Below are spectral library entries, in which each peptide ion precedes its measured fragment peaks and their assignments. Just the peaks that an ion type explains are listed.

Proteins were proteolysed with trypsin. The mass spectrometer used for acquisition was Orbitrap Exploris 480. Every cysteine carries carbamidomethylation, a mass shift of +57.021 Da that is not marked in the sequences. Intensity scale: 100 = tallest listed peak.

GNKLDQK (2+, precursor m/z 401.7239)
129.102; I=100 "y1-H2O" / 130.086; I=16 "y1-NH3" / 144.077; I=2 "a2" / 147.113; I=19 "y1" / 155.045; I=9 "b2-NH3" / 172.071; I=11 "b2" / 198.123; I=1 "b4-H2O++" / 229.119; I=2 "int. LD" /
243.146; I=2 "int. NK" / 244.094; I=3 "int. DQ" / 257.161; I=37 "y2-H2O" / 258.145; I=64 "y2-NH3" / 275.172; I=28 "y2" / 282.156; I=6 "b3-H2O" / 283.140; I=20 "b3-NH3" / 300.167; I=5 "b3" /
316.192; I=6 "y5++" / 357.178; I=4 "int. LDQ" / 357.214; I=10 "int. KLD" / 390.198; I=22 "y3" / 395.239; I=9 "b4-H2O" / 396.222; I=9 "b4-NH3" / 413.250; I=17 "b4" / 471.258; I=4 "int. NKLD" /
485.273; I=5 "y4-H2O" / 486.257; I=4 "y4-NH3" / 503.282; I=48 "y4" / 510.269; I=4 "b5-H2O" / 511.250; I=24 "b5-NH3" / 528.277; I=37 "b5" / 613.371; I=3 "y5-H2O" / 614.354; I=10 "y5-NH3" /
631.376; I=32 "y5" / 639.313; I=4 "b6-NH3" / 656.338; I=2 "b6" / 728.394; I=7 "y6-NH3" / 745.418; I=10 "y6"
Match confidence: firm

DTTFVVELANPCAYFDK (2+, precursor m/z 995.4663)
120.081; I=9 "imm(F)" / 129.102; I=5 "y1-H2O" / 130.086; I=3 "y1-NH3" / 136.076; I=2 "imm(Y)" / 147.113; I=7 "y1" / 184.108; I=4 "int. NP-CO" / 199.071; I=3 "b2-H2O" / 212.103; I=4 "int. NP" /
217.082; I=3 "b2" / 219.149; I=3 "int. FV-CO" / 221.129; I=5 "int. TF-CO" / 229.118; I=3 "int. VE" / 231.113; I=2 "int. TF-H2O" / 247.144; I=4 "int. FV" / 249.124; I=7 "int. TF" / 258.091; I=4 "int. PC" /
262.140; I=7 "y2" / 300.119; I=36 "b3-H2O" / 318.129; I=11 "b3" / 328.187; I=2 "int. VVE" / 329.128; I=9 "int. PCA" / 342.203; I=2 "int. VEL" / 348.192; I=6 "int. TFV" / 409.208; I=13 "y3" /
437.203; I=5 "a4" / 443.172; I=3 "int. ANPC" / 447.188; I=34 "b4-H2O" / 449.240; I=4 "int. TTFV" / 465.198; I=19 "b4" / 492.191; I=9 "int. PCAY" / 536.273; I=5 "a5" / 546.255; I=11 "b5-H2O" /
564.266; I=21 "b5" / 572.271; I=21 "y4" / 639.258; I=5 "int. PCAYF" / 643.309; I=14 "y5" / 645.323; I=6 "b6-H2O" / 663.335; I=7 "b6" / 754.285; I=14 "int. PCAYFD" / 774.366; I=5 "b7-H2O" /
792.376; I=8 "b7" / 803.338; I=6 "y6" / 882.380; I=5 "y7-H2O" / 900.391; I=100 "y7" / 905.466; I=3 "b8" / 997.407; I=6 "y8-NH3" / 1014.434; I=47 "y8" / 1085.472; I=49 "y9" /
1198.556; I=32 "y10" / 1309.587; I=7 "y11-H2O" / 1327.599; I=43 "y11" / 1426.667; I=52 "y12" / 1525.734; I=17 "y13"
Match confidence: firm